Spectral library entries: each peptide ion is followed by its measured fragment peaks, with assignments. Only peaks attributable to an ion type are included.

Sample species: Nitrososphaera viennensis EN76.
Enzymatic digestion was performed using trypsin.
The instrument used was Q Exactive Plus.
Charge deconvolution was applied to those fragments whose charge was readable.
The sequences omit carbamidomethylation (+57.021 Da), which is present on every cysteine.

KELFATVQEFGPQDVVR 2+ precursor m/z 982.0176
(175.119, 16) "y1"; (240.134, 15) "b2-H2O"; (241.118, 2) "b2-NH3"; (243.134, 2) "internal EL"; (258.145, 8) "b2"; (261.161, 1) "internal LF"; (274.187, 6) "y2"; (329.183, 2) "internal TVQ";
(332.195, 2) "internal LFA"; (343.232, 2) "a3"; (353.219, 6) "b3-H2O"; (371.230, 9) "b3"; (373.256, 15) "y3"; (390.202, 1) "internal ELF"; (433.242, 2) "internal LFAT"; (488.282, 5) "y4";
(490.300, 3) "a4"; (500.285, 2) "b4-H2O"; (518.298, 11) "b4"; (561.340, 5) "a5"; (571.326, 1) "b5-H2O"; (589.334, 14) "b5"; (672.378, 5) "b6-H2O"; (690.381, 10) "b6";
(713.392, 14) "y6"; (770.417, 44) "y7"; (789.448, 13) "b7"; (917.490, 40) "y8"; (1156.566, 7) "y10-H2O"; (1174.586, 67) "y10"; (1193.612, 5) "b10"; (1250.649, 4) "b11";
(1273.651, 33) "y11"; (1374.701, 52) "y12"; (1445.738, 41) "y13"; (1592.809, 36) "y14"; (1705.885, 13) "y15"; (1963.029, 100) "prec"
Assignment confidence: high, 98%